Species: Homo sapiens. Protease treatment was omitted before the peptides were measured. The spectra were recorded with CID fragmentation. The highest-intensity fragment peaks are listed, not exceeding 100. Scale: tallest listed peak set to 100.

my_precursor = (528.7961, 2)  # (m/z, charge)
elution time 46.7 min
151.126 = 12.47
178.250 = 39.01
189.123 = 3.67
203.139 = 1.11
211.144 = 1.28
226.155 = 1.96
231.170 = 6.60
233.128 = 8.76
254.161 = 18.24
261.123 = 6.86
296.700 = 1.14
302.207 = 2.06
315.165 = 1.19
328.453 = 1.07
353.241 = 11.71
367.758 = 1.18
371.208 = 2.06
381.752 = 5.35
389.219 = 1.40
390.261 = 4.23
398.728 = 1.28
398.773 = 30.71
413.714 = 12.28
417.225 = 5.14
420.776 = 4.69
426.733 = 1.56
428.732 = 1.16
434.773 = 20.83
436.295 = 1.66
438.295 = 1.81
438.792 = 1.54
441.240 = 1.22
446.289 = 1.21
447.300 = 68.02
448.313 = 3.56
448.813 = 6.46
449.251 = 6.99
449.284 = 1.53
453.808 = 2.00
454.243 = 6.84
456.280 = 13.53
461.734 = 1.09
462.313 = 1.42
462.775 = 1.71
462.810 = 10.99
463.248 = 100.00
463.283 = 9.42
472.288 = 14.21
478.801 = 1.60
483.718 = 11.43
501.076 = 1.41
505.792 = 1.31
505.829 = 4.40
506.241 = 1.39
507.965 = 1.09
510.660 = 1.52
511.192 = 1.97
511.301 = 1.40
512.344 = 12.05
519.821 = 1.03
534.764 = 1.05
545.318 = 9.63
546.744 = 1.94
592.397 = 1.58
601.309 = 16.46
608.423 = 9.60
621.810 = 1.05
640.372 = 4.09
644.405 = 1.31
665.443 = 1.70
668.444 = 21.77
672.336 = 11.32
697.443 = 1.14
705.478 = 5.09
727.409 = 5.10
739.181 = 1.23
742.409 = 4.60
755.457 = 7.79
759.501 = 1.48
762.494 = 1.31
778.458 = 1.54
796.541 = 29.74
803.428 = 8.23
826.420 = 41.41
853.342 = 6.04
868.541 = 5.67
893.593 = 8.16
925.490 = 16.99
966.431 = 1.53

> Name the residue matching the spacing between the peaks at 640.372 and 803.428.
Gap 163.056: tyrosine (Y), residue mass 163.063.

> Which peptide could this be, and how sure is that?
RPYPSPGAVL
Probability: 99%

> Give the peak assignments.
231.170 [y2] | 254.161 [b2] | 302.207 [y3] | 413.714 [b8^2+] | 417.225 [b3] | 454.243 [b9-H2O^2+] | 456.280 [y5] | 463.248 [b9^2+] | 601.309 [b5] | 640.372 [y7] | 803.428 [y8] | 826.420 [b8] | 925.490 [b9]